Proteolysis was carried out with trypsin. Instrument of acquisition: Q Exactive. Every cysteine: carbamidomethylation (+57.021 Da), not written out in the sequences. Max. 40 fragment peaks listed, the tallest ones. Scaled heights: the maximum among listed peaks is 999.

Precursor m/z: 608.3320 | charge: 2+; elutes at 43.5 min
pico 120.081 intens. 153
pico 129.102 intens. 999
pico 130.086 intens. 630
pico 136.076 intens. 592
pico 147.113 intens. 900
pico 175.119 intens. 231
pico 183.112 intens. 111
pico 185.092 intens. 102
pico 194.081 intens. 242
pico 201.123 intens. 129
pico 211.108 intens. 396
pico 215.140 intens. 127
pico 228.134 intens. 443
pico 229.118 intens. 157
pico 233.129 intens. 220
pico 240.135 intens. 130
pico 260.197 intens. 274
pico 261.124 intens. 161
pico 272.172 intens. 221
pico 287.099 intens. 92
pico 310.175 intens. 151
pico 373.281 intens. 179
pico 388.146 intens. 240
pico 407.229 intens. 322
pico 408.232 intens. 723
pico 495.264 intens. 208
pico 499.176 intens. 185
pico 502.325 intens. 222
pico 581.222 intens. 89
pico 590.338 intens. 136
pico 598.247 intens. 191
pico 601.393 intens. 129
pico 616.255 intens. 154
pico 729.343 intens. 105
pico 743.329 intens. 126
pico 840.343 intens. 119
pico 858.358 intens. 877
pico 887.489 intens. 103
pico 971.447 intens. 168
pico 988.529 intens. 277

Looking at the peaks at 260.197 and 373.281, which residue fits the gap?
Subtraction gives 113.084, which matches the residue mass of leucine or isoleucine (L/I) (113.084).

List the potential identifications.
VQTGNDVEIIK
Confidence: very high

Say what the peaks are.
129.102  y1-H2O
147.113  y1
130.086  y1-NH3
228.134  b2
211.108  b2-NH3
988.529  y9
260.197  y2
388.146  internal TGND
502.325  y4
598.247  b6-NH3
373.281  y3
601.393  y5
887.489  y8
287.099  internal GND